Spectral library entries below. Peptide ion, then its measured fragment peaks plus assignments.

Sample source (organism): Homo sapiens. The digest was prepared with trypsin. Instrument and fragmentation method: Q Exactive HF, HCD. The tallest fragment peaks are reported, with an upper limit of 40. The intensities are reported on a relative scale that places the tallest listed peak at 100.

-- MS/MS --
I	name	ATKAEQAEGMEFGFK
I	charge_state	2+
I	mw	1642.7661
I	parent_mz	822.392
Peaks
(120.081;17) [imm(F)]
(129.102;97) [y1-H2O]
(147.113;17) [y1]
(227.103;20)
(241.082;17)
(259.092;19)
(312.119;28)
(351.203;21) [y3]
(354.214;23) [b4-H2O]
(357.139;17)
(372.226;32) [b4]
(441.162;31)
(442.279;18)
(498.273;32) [y4]
(501.267;18) [b5]
(512.197;22)
(676.359;22)
(715.812;100)
(736.348;53) [y13++]
(747.402;27)
(753.713;35)
(754.043;32)
(786.871;18) [y14++]
(809.919;18)
(815.375;40) [y7]
(837.936;19)
(838.432;39)
(873.952;55)
(944.420;38) [y8]
(951.997;26)
(1004.506;37)
(1015.455;50) [y9]
(1126.489;22) [y10-NH3]
(1133.543;27)
(1143.514;34) [y10]
(1204.537;40)
(1205.523;20)
(1272.557;54) [y11]
(1343.595;72) [y12]
(1430.613;25)
Match probability: 0.99

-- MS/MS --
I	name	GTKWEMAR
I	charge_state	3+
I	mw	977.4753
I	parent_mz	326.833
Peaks
(120.081;14)
(122.071;9)
(129.102;98)
(130.065;51)
(131.081;13) [a2]
(136.076;100)
(158.093;17) [y1-NH3]
(159.092;25) [imm(W)]
(167.094;23)
(175.119;65) [y1]
(178.061;27)
(195.088;61)
(212.103;12)
(224.637;12)
(229.130;24) [y2-NH3]
(240.134;11)
(246.156;99) [y2]
(246.182;13)
(265.119;31)
(278.648;10)
(293.114;10)
(294.181;10)
(302.286;12)
(308.171;9)
(359.240;50)
(377.197;75) [y3]
(402.200;12) [y6-NH3++]
(410.711;17) [y6++]
(414.235;11)
(416.228;10) [int TKW]
(470.280;11)
(488.223;15)
(488.296;35)
(505.277;57)
(506.239;38) [y4]
(538.290;19)
(545.254;10)
(576.317;11)
(673.368;72)
(692.320;59) [y5]
Match probability: 0.99

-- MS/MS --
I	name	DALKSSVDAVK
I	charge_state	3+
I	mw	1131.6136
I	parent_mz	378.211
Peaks
(120.081;4)
(129.102;56) [y1-H2O]
(130.086;15) [y1-NH3]
(136.076;3)
(141.066;3)
(143.118;3)
(147.113;25) [y1]
(159.077;38) [a2]
(159.092;7)
(169.134;29)
(175.118;3)
(187.072;19) [b2]
(197.129;16)
(207.772;16)
(227.103;13)
(246.182;5) [y2]
(280.149;5)
(297.827;3)
(302.280;16)
(316.167;3)
(317.219;8) [y3]
(324.156;4)
(328.674;86)
(333.193;35)
(413.184;9)
(417.240;5) [y8++]
(432.247;33) [y4]
(442.190;3)
(443.713;3)
(444.223;3) [b9++]
(528.245;5)
(541.270;3)
(559.288;100)
(559.386;4)
(584.304;3) [b6-H2O]
(602.313;9) [b6]
(656.341;43)
(687.373;3) [y7-H2O]
(705.379;28) [y7]
(833.466;3) [y8]
Match probability: 0.99

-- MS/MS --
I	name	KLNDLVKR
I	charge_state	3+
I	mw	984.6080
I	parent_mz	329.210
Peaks
(129.103;36)
(136.075;6)
(159.091;7)
(170.060;19)
(175.119;61) [y1]
(179.060;4)
(183.113;7)
(185.166;9)
(197.129;5)
(197.164;10)
(225.158;5) [b2-NH3]
(228.135;6) [int LN]
(258.187;35) [y4++]
(286.187;9) [y2-NH3]
(302.287;82)
(303.214;100) [y2]
(315.701;8) [y5++]
(319.736;6)
(323.535;49) [parent-NH3+++]
(339.204;10) [b3-NH3]
(343.160;25) [int LND]
(364.209;6) [y6-NH3++]
(372.723;34) [y6++]
(402.282;83) [y3]
(420.750;6) [y7-NH3++]
(429.263;55) [y7++]
(436.221;6)
(454.230;66) [b4-NH3]
(471.256;28) [b4]
(515.366;21) [y4]
(567.319;8) [b5-NH3]
(584.339;5) [b5]
(630.390;40) [y5]
(727.404;7) [y6-NH3]
(744.441;45) [y6]
(745.434;10)
(755.403;20)
Match probability: 0.99